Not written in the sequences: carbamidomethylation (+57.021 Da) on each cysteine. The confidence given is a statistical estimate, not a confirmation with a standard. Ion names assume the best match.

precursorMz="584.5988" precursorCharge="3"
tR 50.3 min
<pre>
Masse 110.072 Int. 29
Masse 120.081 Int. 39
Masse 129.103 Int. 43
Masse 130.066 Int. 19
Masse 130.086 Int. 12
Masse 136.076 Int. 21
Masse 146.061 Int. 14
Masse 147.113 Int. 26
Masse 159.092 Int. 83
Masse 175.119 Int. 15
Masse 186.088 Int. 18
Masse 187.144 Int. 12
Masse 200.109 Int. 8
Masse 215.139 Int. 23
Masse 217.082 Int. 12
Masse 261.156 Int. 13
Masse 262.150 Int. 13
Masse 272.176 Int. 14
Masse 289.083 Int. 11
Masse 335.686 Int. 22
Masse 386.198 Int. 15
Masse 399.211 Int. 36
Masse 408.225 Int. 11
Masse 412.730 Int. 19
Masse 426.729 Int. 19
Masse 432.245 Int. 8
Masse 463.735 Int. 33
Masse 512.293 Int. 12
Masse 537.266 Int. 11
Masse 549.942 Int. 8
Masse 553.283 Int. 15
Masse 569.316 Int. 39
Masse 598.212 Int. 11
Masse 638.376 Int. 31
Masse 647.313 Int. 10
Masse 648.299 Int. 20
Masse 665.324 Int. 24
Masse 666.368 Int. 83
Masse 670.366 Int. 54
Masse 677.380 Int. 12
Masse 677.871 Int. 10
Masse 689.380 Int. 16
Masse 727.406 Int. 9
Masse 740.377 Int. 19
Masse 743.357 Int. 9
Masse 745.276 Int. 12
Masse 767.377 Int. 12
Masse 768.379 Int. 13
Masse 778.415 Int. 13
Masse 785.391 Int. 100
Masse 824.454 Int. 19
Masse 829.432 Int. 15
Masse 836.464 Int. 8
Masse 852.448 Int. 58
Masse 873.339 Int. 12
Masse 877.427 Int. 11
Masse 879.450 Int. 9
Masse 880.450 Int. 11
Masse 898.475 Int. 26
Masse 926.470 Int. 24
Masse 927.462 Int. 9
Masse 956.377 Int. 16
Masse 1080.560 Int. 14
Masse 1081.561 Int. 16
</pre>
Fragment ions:
110.072	imm H
120.081	imm F
129.103	y1-H2O
130.086	y1-NH3
147.113	y1
217.082	a2
261.156	y2
408.225	y3
537.266	y4
598.212	b5
647.313	y5-H2O
648.299	y5-NH3
665.324	y5
745.276	b6
778.415	y6
873.339	b7
879.450	y7
956.377	b8-H2O
Suggested sequence: DESHEFQTLQEFNK
Confidence: 99%
Elemental formula: C76H110N20O28
Error: -3.0 ppm
Intensity explained: 23%
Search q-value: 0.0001
Protein: Phospholipase B1, membrane-associated isoform X1 (plb1, A0AC58HRP9)
Stretches of unproven order: D1-E5

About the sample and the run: This one is from Danio rerio. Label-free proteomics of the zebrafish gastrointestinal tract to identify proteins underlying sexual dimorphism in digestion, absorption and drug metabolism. Sample conditions: material: gastrointestinal tract. Proteins were subjected to digestion with trypsin. Instrument and fragmentation method: Q Exactive HF, HCD.